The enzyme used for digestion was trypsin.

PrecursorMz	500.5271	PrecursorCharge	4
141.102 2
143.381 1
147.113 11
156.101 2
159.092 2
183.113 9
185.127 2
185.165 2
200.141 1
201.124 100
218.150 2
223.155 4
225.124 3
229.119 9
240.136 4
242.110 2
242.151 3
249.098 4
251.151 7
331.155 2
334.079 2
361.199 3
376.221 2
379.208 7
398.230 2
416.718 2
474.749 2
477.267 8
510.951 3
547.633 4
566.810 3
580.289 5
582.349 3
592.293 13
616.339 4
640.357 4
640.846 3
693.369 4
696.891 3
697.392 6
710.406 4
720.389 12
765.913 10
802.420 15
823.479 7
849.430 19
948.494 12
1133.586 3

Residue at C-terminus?
Residue: lysine (K).

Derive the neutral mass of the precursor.
1998.079 Da, where the mass equals 4 times (m/z − 1.00728).

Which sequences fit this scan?
DLLQHLFALVEKDTSAAK, probability 0.99

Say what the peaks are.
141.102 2 ?
143.381 1 ?
147.113 11 y1
156.101 2 ?
159.092 2 ?
183.113 9 ?
185.127 2 internal AL
185.165 2 ?
200.141 1 y2-H2O
201.124 100 a2
218.150 2 y2
223.155 4 internal HL-CO
225.124 3 ?
229.119 9 b2
240.136 4 ?
242.110 2 ?
242.151 3 internal LQ
249.098 4 ?
251.151 7 internal HL
331.155 2 ?
334.079 2 ?
361.199 3 ?
376.221 2 y4
379.208 7 internal LQH
398.230 2 ?
416.718 2 ?
474.749 2 y9^2
477.267 8 y5
510.951 3 ?
547.633 4 ?
566.810 3 y11^2
580.289 5 ?
582.349 3 ?
592.293 13 y6
616.339 4 ?
640.357 4 b11^2
640.846 3 ?
693.369 4 ?
696.891 3 y13^2
697.392 6 ?
710.406 4 ?
720.389 12 y7
765.913 10 ?
802.420 15 ?
823.479 7 ?
849.430 19 y8
948.494 12 y9
1133.586 3 ?